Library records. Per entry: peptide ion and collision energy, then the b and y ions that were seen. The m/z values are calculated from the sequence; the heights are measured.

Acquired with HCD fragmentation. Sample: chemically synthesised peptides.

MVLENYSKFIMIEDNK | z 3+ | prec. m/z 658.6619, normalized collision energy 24
147.1128 21 y1+
231.1162 22 b2+
261.1557 9 y2+
344.2002 5 b3+
375.1786 6 y6++
376.1827 2 y3+
505.2253 6 y4+
556.7759 5 b9++
569.3022 3 y9++
612.8183 4 y10++
613.3179 6 b10++
618.3093 14 y5+
678.8381 5 b11++
694.3500 3 y11++
735.3802 3 b12++
749.3498 21 y6+
750.3491 7 b6+
751.3714 13 y12++
815.8927 26 y13++
857.4150 5 b14++
862.4339 6 y7+
872.4348 100 y14++
921.9689 17 y15++
965.4761 3 b8+
1009.5023 4 y8+
1112.5444 6 b9+

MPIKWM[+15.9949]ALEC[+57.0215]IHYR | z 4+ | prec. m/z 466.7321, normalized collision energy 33
175.1190 34 y1+
229.1005 2 b2+
238.1242 32 y3++
294.6663 5 y4++
338.1823 61 y2+
374.6816 20 y5++
439.2029 14 y6++
475.2412 100 y3+
495.7449 17 y7++
508.2480 38 y11+++
531.2635 18 y8++
545.9426 24 y12+++
558.7827 11 b9++
578.2936 30 y13+++
588.3253 34 y4+
604.7812 14 y9++
697.8209 26 y10++
748.3559 67 y5+
761.8683 36 y11++
818.4103 9 y12++
877.3985 68 y6+
990.4825 24 y7+
1061.5197 32 y8+
1116.5580 2 b9+
1208.5551 5 y9+

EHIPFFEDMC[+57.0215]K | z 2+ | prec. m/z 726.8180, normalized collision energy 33
147.1128 6 y1+
267.1088 100 b2+
307.1435 9 y2+
380.1928 59 b3+
438.1839 9 y3+
508.2296 1 b8++
537.2252 2 y8++
553.2109 10 y4+
682.2535 6 y5+
829.3219 11 y6+
976.3903 5 y7+
1073.4431 74 y8+
1186.5271 10 y9+

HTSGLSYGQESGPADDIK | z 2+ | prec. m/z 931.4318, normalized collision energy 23
147.1128 1 y1+
239.1139 1 b2+
260.1969 1 y2+
326.1459 1 b3+
375.2238 1 y3+
383.1674 1 b4+
490.2508 1 y4+
496.2514 1 b5+
583.2834 1 b6+
658.3406 1 y6+
715.3621 1 y7+
746.3468 1 b7+
801.8370 1 b16++
802.3941 1 y8+
803.3682 1 b8+
812.3785 1 y16++
858.3790 1 b17++
862.9023 1 y17++
931.4268 100 b9+
931.4367 100 y9+
1060.4694 1 b10+
1116.5167 1 y11+
1147.5015 1 b11+
1204.5229 1 b12+
1279.5801 1 y12+
1366.6121 1 y13+
1487.6398 1 b15+
1536.7177 1 y15+
1602.6666 1 b16+
1623.7496 1 y16+